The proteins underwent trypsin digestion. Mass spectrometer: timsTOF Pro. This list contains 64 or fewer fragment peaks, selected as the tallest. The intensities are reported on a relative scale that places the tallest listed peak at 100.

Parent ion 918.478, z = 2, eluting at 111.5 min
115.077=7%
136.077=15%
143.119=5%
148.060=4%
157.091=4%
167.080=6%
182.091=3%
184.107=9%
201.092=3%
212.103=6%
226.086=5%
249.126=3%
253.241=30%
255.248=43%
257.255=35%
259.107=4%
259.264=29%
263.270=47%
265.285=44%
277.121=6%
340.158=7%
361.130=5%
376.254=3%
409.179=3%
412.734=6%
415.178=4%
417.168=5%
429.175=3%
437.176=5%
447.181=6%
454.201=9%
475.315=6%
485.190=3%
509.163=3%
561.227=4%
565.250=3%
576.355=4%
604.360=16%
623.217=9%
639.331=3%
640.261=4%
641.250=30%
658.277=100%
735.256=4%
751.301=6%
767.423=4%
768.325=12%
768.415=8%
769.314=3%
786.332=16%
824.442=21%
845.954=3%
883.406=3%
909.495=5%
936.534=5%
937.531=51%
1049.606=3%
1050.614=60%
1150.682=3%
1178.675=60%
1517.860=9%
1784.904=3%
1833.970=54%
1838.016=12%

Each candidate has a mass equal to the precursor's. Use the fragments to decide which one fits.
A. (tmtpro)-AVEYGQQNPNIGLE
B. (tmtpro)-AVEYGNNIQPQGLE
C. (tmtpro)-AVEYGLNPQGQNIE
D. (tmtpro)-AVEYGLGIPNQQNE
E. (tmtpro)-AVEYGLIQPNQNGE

Answer: E

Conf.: 0.99
What each peak is: 658.277 y(6), 1050.614 b(7), 1178.675 b(8), 937.531 b(6), 641.250 y(6)-17, 824.442 b(5), 604.360 b(3), 786.332 y(7), 136.077 imm Y, 768.325 y(7)-18, 184.107 int. PN-28, 454.201 int. PNQN, 340.158 int. QPN, 212.103 int. PN, 475.315 b(2), 447.181 y(4), 767.423 b(4), 148.060 y(1), 640.261 y(6)-18, 561.227 y(5), 1150.682 a(8), 769.314 y(7)-17, 376.254 b(1), 429.175 y(4)-18